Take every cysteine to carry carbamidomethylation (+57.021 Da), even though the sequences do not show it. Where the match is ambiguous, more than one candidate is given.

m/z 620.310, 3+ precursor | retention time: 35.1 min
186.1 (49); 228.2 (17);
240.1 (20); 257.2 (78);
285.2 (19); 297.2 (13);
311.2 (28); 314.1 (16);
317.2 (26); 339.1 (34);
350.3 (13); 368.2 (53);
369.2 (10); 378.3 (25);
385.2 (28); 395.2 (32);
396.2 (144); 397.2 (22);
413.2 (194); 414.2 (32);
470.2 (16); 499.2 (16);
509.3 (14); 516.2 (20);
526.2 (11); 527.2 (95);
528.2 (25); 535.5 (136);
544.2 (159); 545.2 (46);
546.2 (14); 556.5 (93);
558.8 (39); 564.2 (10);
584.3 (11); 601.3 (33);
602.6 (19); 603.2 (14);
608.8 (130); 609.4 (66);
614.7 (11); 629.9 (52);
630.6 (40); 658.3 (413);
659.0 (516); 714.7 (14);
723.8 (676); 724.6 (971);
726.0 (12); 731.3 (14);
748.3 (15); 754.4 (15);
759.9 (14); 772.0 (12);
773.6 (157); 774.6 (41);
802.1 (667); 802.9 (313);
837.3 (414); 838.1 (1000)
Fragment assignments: y3 at 317.2; y11+++ at 339.1; y12++ at 556.5; y13++ at 629.9; y14++ at 658.3; y15++ at 723.8; y16++ at 773.6; y17++ at 802.1; y18++ at 837.3; y18+++ at 558.8; b3 at 257.2; b5 at 413.2; b6 at 544.2; b7 at 601.3; b5-H2O at 395.2; b5-NH3 at 396.2; b6-NH3 at 527.2; a5 at 385.2; b5-NH3 isotope at 397.2; b5 isotope at 414.2; b6-NH3 isotope at 528.2; b6 isotope at 545.2
Leading candidate: GQAGVMGFPGPKGTAGEP[Oxidation]GK
Certainty: less likely
Other candidates: none

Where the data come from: The sample analysed here came from Mus musculus. The sample: treatment: pulsed SILAC heavy lysine diet. The protease used was trypsin. Fragmentation was done with CID. Fragment masses are of low resolution, good to about 0.5 m/z.